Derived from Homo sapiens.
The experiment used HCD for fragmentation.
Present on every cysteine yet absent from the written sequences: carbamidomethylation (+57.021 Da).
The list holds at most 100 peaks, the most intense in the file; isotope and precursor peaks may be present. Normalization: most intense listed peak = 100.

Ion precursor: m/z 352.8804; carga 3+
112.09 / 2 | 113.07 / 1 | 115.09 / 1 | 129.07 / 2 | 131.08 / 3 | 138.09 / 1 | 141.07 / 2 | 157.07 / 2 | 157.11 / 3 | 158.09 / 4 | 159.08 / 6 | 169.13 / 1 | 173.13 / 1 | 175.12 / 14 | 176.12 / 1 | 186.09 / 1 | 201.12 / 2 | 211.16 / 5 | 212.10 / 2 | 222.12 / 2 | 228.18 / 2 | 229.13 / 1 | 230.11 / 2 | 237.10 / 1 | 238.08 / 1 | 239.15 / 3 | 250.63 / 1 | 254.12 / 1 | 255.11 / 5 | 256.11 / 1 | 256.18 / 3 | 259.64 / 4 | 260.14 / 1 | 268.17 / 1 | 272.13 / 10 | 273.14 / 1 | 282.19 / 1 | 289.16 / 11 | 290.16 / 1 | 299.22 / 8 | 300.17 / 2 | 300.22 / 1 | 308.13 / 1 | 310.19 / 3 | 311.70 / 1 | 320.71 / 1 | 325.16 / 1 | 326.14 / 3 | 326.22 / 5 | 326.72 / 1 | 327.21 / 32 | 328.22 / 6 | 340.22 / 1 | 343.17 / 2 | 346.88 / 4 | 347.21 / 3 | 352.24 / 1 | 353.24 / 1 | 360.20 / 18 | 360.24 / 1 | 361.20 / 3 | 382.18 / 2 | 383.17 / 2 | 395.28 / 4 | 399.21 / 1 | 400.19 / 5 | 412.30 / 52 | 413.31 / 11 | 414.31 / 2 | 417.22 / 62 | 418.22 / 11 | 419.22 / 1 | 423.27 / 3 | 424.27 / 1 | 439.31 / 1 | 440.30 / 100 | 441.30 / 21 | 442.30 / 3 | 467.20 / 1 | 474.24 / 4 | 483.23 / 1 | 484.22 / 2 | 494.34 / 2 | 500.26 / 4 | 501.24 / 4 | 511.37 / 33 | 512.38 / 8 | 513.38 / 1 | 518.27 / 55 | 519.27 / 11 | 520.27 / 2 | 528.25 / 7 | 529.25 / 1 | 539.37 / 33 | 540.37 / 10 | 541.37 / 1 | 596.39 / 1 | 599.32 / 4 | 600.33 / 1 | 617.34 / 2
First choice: RVALVTGANR
Confidence: 99%
Other possibilities: none close
PTMs: none | Molecular formula: C44H81N17O13 | Bonds covered: 8 of 9 | Species: Homo sapiens | Measured neutral mass: 1055.619 Da | Stretches of unproven order: R1-V2
Interpreted peaks: immonium R-17 (112.09), GA internal (129.07), TG-28 internal (131.08), TG-18 internal (141.07), y1-18 (157.11), y1-17 (158.09), TG internal (159.08), VT-28 internal (173.13), y1 (175.12), y1 isotope (176.12), AN internal (186.09), VT internal (201.12), TGA-18 internal (212.10), a2 (228.18), TGA internal (230.11), b2-17 (239.15), y5-18^2 (250.63), b2 (256.18), y5^2 (259.64), y5^2 isotope (260.14), y2-17 (272.13), y2-17 isotope (273.14), y2 (289.16), y2 isotope (290.16), a3 (299.22), y6-18^2 (300.17), a3 isotope (300.22), b3-17 (310.19), b6-18^2 (311.70), b6^2 (320.71), b3 (327.21), b3 isotope (328.22), b7-18^2 (340.22), y3-17 (343.17), precursor-18^3 (346.88), precursor-18^3 isotope (347.21), y3 (360.20), y3 isotope (361.20), y4-18 (399.21), y4-17 (400.19), a4 (412.30), a4 isotope (413.31), a4 2nd isotope (414.31), y4 (417.22), y4 isotope (418.22), y4 2nd isotope (419.22), b4-17 (423.27), b4 (440.30), b4 isotope (441.30), b4 2nd isotope (442.30), y5-18 (500.26), y5-17 (501.24), a5 (511.37), a5 isotope (512.38), a5 2nd isotope (513.38), y5 (518.27), y5 isotope (519.27), y5 2nd isotope (520.27), b5 (539.37), b5 isotope (540.37), b5 2nd isotope (541.37), y6-18 (599.32), y6-18 isotope (600.33), y6 (617.34)